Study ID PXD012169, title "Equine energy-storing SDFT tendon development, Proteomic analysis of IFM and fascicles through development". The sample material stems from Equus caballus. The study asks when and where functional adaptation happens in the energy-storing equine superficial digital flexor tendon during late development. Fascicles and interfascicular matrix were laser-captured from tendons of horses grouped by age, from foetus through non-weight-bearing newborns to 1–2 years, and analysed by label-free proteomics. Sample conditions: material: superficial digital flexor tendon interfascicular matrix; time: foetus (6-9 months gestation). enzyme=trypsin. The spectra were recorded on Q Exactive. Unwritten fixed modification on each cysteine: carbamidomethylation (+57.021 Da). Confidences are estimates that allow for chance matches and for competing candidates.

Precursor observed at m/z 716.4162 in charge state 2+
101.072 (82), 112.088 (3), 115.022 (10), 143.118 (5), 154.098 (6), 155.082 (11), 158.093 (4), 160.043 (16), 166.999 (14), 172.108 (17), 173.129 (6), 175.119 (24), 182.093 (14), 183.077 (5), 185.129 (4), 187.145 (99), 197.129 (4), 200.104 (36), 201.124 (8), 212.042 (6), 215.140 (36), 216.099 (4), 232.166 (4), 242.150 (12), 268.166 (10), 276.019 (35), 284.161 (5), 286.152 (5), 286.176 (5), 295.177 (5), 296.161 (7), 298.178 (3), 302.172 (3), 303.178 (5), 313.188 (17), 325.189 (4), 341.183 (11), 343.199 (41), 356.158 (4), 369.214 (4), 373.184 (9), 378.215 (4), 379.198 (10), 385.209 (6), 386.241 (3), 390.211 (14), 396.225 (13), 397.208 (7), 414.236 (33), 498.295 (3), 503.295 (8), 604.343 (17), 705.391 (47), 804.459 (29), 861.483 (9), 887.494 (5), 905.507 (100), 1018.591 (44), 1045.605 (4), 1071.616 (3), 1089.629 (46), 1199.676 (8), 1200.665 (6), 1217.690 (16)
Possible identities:
  TLQAITVTTLSQR, probability 99%
PTMs: none
Molecular formula: C61H110N18O21
Mass error: +6.0 ppm
Species: Equus caballus
Residues the ladder does not order: T1-L2
Fragment ions:
  175.119 y1
  303.178 y2
  390.211 y3
  503.295 y4
  604.343 y5
  705.391 y6
  804.459 y7
  905.507 y8
  1018.591 y9
  1089.629 y10
  1217.690 y11
  215.140 b2
  343.199 b3
  414.236 b4
  158.093 y1-NH3
  286.152 y2-NH3
  373.184 y3-NH3
  887.494 y8-H2O
  1071.616 y10-H2O
  1199.676 y11-H2O
  1200.665 y11-NH3
  197.129 b2-H2O
  325.189 b3-H2O
  396.225 b4-H2O
  397.208 b4-NH3
  187.145 a2
  386.241 a4
  172.108 QA-CO internal
  173.129 TV-CO internal
  185.129 AI internal
  200.104 QA internal
  201.124 TV internal
  216.099 SQ internal
  242.150 LQ internal
  268.166 AIT-H2O internal
  284.161 TVT-H2O internal
  286.176 AIT internal
  302.172 TVT internal
  313.188 LQA internal
  101.072 imm. Q
  112.088 imm. R-NH3